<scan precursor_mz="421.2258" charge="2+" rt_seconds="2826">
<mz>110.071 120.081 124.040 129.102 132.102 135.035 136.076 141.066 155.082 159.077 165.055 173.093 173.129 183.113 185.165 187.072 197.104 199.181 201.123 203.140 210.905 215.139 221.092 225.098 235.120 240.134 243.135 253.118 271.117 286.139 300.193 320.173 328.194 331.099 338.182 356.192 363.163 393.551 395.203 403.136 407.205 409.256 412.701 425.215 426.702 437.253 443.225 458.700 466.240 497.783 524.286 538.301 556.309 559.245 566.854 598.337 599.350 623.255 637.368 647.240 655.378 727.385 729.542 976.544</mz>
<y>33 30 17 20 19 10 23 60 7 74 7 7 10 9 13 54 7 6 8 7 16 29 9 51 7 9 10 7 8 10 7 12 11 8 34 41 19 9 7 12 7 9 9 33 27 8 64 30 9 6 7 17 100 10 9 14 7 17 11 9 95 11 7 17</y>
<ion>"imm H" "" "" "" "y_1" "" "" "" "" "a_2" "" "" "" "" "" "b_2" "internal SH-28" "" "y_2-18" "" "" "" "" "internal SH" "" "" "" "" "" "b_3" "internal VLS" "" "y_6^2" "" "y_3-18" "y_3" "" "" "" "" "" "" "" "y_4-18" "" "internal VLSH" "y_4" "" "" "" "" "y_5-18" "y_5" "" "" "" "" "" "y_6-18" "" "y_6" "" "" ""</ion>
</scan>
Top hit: GEVLSHSL
ID confidence: 0.99
Modifications: none | Molecular formula: C36H60N10O13 | Share of listed intensity explained: 53% | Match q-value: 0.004 | Observed mass: 840.437 Da

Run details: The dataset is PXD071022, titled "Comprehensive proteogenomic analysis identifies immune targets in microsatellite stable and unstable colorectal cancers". Taxonomy: Homo sapiens. Recorded for this sample: material: primary tumor tissue (large intestine); clinical group: colorectal adenocarcinoma; extract: HLA class I peptides (W6/32 immunoprecipitation). Sample preparation did not include digestion with a protease. The instrument used was Orbitrap Ascend.